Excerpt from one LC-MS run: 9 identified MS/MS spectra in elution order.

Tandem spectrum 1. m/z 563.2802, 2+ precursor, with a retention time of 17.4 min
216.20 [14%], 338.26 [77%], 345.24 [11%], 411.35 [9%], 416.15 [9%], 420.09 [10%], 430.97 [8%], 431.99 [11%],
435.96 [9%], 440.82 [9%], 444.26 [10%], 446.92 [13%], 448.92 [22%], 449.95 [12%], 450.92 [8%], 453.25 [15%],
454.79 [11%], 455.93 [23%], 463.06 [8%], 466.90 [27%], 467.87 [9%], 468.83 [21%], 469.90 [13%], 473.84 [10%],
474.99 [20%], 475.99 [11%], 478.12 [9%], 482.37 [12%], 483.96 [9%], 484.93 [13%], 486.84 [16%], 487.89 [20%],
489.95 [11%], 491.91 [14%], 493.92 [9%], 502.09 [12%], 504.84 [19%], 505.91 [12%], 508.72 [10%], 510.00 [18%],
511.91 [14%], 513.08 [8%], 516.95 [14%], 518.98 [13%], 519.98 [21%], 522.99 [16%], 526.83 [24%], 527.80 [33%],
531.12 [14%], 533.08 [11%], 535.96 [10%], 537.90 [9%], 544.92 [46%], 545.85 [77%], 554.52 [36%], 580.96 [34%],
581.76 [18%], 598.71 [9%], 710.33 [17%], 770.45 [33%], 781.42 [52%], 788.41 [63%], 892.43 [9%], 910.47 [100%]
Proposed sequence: SKEAEKDYR
Assignment confidence: 0.99
Annotated peaks:
338.26 y2
453.25 y3
710.33 y5
781.42 y6
910.47 y7
455.93 y7²⁺
519.98 y8²⁺
216.20 b2
345.24 b3
416.15 b4
788.41 b7
892.43 y7-H2O
770.45 b7-H2O
554.52 parent-H2O²⁺

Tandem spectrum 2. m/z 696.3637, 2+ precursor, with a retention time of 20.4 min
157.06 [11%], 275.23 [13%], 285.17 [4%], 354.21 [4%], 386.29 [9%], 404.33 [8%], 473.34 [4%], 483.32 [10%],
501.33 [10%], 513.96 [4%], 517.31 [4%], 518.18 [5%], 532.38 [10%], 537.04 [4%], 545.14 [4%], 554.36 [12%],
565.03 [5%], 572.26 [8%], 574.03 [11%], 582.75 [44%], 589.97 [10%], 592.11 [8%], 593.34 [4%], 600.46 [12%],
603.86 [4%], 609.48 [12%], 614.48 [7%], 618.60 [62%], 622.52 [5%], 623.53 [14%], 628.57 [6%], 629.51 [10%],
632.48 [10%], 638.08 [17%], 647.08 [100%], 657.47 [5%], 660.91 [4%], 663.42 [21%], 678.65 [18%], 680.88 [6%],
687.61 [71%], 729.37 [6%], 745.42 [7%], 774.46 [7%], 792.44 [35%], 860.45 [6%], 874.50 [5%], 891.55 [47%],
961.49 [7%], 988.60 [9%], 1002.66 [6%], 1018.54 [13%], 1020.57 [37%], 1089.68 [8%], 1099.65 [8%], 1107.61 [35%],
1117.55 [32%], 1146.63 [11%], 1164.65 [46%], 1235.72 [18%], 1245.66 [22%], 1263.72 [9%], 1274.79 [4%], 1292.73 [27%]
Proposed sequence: VGAGSEVEMKEKK
Assignment confidence: 0.99
Annotated peaks:
275.23 y2
404.33 y3
532.38 y4
663.42 y5
792.44 y6
891.55 y7
1020.57 y8
1107.61 y9
554.36 y9²⁺
1164.65 y10
582.75 y10²⁺
1235.72 y11
618.60 y11²⁺
1292.73 y12
647.08 y12²⁺
157.06 b2
285.17 b4
501.33 b6
600.46 b7
729.37 b8
860.45 b9
988.60 b10
1117.55 b11
1245.66 b12
623.53 b12²⁺
386.29 y3-H2O
774.46 y6-H2O
874.50 y7-NH3
1002.66 y8-H2O
1089.68 y9-H2O
1146.63 y10-H2O
574.03 y10-H2O²⁺
609.48 y11-H2O²⁺
1274.79 y12-H2O
638.08 y12-H2O²⁺
354.21 b5-H2O
483.32 b6-H2O
473.34 a6
687.61 parent-H2O²⁺

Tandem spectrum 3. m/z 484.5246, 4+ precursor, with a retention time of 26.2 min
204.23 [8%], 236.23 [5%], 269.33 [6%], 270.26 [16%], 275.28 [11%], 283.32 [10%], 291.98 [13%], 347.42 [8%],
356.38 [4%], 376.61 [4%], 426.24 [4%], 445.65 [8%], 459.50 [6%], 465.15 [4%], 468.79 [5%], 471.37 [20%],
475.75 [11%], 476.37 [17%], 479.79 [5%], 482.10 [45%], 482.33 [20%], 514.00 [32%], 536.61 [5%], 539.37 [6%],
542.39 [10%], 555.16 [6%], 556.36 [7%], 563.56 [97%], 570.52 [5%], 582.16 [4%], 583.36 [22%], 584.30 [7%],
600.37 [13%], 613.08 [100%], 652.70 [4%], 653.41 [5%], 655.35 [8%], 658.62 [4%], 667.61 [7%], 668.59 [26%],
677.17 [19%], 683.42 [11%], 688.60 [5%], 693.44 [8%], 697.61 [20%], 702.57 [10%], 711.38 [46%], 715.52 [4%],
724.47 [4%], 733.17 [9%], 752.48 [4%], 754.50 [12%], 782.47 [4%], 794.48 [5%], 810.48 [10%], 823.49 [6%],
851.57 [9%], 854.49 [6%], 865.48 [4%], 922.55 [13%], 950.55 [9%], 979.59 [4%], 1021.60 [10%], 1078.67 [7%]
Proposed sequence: RLPDTQVVVRNDAPVAGK
Assignment confidence: 0.99
Annotated peaks:
204.23 y2
275.28 y3
471.37 y5
236.23 y5²⁺
542.39 y6
514.00 y10²⁺
563.56 y11²⁺
613.08 y12²⁺
677.17 y13²⁺
270.26 b2
482.33 b4
583.36 b5
711.38 b6
810.48 b7
697.61 b12²⁺
733.17 b13²⁺
754.50 y8-NH3
693.44 b6-H2O
683.42 a6
782.47 a7
584.30 b5 13C

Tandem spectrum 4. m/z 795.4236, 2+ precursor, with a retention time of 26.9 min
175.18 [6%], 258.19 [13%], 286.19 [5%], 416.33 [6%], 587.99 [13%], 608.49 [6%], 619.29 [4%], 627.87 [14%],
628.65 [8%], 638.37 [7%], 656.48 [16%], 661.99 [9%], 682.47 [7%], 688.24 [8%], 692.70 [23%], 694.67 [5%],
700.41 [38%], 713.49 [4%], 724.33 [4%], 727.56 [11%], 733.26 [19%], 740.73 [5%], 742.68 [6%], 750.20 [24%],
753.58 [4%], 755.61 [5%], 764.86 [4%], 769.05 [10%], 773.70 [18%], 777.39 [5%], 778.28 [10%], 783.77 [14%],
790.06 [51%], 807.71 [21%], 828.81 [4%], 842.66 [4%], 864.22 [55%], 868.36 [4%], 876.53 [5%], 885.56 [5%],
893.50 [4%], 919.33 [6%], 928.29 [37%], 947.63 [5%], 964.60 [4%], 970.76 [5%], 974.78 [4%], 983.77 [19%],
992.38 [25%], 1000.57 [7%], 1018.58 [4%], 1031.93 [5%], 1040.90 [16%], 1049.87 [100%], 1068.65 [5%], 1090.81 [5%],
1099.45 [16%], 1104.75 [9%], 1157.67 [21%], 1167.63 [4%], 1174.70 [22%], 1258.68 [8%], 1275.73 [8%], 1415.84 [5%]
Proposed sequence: NTVTPIAVGENRYR
Assignment confidence: 0.90
Annotated peaks:
175.18 y1
893.50 y7
1174.70 y10
587.99 y10²⁺
1275.73 y11
638.37 y11²⁺
688.24 y12²⁺
416.33 b4
1415.84 b13
777.39 y6-NH3
876.53 y7-NH3
1157.67 y10-NH3
1258.68 y11-NH3
778.28 b8-H2O
1068.65 a11

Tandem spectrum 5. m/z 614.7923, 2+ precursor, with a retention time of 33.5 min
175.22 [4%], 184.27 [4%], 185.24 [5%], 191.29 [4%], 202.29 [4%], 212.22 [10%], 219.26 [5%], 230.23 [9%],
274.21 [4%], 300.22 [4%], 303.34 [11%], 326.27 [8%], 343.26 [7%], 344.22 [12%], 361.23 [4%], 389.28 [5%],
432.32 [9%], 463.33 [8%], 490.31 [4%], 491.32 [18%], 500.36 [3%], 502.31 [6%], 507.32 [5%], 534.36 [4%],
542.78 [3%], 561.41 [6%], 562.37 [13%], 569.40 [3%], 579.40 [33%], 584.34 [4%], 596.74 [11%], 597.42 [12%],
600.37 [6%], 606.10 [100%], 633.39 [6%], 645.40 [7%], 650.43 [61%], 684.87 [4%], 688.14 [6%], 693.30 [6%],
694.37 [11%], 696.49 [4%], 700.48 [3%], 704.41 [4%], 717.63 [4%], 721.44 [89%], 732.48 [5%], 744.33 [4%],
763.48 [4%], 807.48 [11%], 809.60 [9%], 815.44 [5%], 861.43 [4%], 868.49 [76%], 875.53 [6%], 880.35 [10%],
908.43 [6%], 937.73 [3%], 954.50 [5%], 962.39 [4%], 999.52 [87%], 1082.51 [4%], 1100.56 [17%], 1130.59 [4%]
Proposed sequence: QTMFAAFEQR
Assignment confidence: 0.99
Annotated peaks:
175.22 y1
303.34 y2
432.32 y3
650.43 y5
721.44 y6
868.49 y7
999.52 y8
500.36 y8²⁺
1100.56 y9
230.23 b2
361.23 b3
704.41 y6-NH3
1082.51 y9-H2O
212.22 b2-H2O
343.26 b3-H2O
344.22 b3-NH3
490.31 b4-H2O
491.32 b4-NH3
908.43 b8-H2O
202.29 a2
562.37 b5-NH3 or y4-NH3
579.40 y4 or b5
606.10 parent-H2O²⁺

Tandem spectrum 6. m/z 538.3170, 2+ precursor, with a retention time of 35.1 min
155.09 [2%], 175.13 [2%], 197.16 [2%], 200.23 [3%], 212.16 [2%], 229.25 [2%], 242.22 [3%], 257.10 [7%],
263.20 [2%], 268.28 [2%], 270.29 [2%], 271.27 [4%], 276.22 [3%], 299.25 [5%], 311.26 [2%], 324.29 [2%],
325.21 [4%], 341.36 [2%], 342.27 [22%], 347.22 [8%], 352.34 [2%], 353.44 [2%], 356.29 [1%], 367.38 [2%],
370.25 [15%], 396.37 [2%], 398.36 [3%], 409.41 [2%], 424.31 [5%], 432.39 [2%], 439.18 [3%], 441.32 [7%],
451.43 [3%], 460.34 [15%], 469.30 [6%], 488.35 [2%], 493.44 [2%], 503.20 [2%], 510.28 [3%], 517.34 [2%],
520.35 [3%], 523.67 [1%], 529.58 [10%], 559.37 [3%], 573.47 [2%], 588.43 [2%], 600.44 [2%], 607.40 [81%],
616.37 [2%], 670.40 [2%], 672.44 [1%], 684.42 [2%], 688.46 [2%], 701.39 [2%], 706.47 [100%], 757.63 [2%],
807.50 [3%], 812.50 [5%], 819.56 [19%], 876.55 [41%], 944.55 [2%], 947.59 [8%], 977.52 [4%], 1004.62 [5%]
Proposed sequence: AGAGLVFLATR
Assignment confidence: 0.99
Annotated peaks:
175.13 y1
276.22 y2
347.22 y3
460.34 y4
607.40 y5
706.47 y6
819.56 y7
876.55 y8
947.59 y9
1004.62 y10
200.23 b3
257.10 b4
370.25 b5
469.30 b6
616.37 b7
688.46 y6-H2O
229.25 a4
342.27 a5
441.32 a6
529.58 parent-H2O²⁺

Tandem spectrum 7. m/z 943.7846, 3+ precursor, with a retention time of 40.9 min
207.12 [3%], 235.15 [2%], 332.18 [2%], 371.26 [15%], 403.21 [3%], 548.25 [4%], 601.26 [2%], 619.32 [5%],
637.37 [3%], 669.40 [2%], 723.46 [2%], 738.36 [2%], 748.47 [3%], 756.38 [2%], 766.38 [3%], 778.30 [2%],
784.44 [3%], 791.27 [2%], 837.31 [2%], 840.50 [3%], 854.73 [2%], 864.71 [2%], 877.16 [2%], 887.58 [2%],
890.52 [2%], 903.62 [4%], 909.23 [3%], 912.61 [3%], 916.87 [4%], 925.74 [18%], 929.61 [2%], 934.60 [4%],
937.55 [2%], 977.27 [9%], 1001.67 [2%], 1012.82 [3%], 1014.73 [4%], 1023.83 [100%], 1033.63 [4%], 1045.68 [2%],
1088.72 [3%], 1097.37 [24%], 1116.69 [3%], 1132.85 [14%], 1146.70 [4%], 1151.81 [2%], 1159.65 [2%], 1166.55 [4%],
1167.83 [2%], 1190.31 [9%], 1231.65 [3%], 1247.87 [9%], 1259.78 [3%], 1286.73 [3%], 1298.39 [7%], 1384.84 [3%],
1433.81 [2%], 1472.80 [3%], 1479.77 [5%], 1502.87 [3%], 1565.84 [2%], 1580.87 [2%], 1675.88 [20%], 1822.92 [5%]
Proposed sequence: SFTDDAFPVPAVMYELSSTREDPVR
Assignment confidence: 0.90
Annotated peaks:
371.26 y3
1159.65 y10
925.74 y16²⁺
1023.83 y18²⁺
1097.37 y19²⁺
1132.85 y20²⁺
1190.31 y21²⁺
1247.87 y22²⁺
1298.39 y23²⁺
235.15 b2
637.37 b6
784.44 b7
548.25 b5-H2O
619.32 b6-H2O
766.38 b7-H2O
207.12 a2
756.38 a7

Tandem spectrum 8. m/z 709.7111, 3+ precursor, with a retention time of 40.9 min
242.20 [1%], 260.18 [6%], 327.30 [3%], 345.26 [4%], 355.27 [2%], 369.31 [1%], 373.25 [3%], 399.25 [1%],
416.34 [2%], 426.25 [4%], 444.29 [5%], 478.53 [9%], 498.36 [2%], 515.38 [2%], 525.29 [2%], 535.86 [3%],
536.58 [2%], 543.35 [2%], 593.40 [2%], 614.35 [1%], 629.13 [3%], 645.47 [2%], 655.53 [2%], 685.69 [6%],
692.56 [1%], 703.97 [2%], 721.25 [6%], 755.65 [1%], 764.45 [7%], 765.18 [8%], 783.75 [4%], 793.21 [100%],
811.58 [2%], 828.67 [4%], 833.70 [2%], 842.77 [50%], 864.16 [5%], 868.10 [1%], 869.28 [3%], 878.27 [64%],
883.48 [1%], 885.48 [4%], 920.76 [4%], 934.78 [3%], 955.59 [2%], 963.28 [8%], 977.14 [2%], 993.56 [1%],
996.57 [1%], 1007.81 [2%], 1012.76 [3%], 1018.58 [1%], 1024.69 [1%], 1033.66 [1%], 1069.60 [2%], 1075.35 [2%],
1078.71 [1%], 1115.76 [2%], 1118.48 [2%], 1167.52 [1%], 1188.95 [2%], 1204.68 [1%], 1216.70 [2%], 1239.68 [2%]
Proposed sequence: SDGLAVGSALADDLRAVFPPR
Assignment confidence: 0.99
Annotated peaks:
478.53 y8²⁺
535.86 y9²⁺
593.40 y10²⁺
629.13 y11²⁺
685.69 y12²⁺
764.45 y14²⁺
793.21 y15²⁺
878.27 y17²⁺
934.78 y18²⁺
963.28 y19²⁺
260.18 b3
373.25 b4
444.29 b5
977.14 b20²⁺
833.70 y16-H2O²⁺
426.25 b5-H2O
345.26 a4
515.38 a6
842.77 y16²⁺ or y7

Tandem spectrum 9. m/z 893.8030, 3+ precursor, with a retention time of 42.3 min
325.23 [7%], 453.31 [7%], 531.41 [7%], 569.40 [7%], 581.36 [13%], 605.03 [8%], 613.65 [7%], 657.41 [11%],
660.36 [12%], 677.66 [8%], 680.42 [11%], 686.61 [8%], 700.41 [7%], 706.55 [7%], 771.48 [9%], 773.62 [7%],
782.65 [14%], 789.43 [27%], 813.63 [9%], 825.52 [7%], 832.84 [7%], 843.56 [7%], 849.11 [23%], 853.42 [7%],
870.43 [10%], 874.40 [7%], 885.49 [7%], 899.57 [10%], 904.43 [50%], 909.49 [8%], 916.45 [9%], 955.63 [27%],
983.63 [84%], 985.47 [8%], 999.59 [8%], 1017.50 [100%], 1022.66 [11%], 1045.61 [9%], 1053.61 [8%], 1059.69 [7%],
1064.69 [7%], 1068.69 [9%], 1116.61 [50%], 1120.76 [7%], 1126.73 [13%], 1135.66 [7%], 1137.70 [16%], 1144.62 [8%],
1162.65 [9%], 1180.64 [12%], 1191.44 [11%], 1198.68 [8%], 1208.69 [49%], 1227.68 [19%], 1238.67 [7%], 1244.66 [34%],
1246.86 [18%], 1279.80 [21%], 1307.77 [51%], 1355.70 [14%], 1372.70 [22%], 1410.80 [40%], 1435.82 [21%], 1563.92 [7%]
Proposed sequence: SVLEDLRGLPGAVQQVLDEEEQVR
Assignment confidence: 0.99
Annotated peaks:
531.41 y4
660.36 y5
789.43 y6
904.43 y7
1017.50 y8
1116.61 y9
1244.66 y10
1372.70 y11
849.11 y15²⁺
1068.69 y19²⁺
657.41 b6
813.63 b7
870.43 b8
983.63 b9
1137.70 b11
569.40 b11²⁺
1208.69 b12
605.03 b12²⁺
1307.77 b13
1435.82 b14
1563.92 b15
782.65 b15²⁺
999.59 y8-H2O
1227.68 y10-NH3
1355.70 y11-NH3
1059.69 y19-H2O²⁺
853.42 b8-NH3
1120.76 b11-NH3
773.62 b15-H2O²⁺
955.63 a9

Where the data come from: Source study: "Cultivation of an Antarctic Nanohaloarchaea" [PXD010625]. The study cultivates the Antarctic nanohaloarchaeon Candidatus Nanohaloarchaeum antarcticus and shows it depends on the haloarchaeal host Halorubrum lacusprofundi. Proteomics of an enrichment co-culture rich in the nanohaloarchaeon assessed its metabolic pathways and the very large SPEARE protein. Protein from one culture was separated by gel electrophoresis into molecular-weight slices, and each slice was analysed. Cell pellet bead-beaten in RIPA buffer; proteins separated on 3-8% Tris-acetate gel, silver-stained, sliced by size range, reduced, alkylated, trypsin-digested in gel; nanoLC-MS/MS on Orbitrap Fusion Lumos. The sample: run type: fraction series; organism: Candidatus Nanohaloarchaeum antarcticus with Halorubrum lacusprofundi (enrichment co-culture); material: cells (whole cell protein extract); extract: SDS-PAGE gel slice, in-gel trypsin digest; fraction: gel slice 52-95 kDa. Proteolysis was carried out with trypsin. Acquired on Orbitrap Fusion Lumos. Low-resolution MS/MS; allow 0.5 m/z on fragment masses.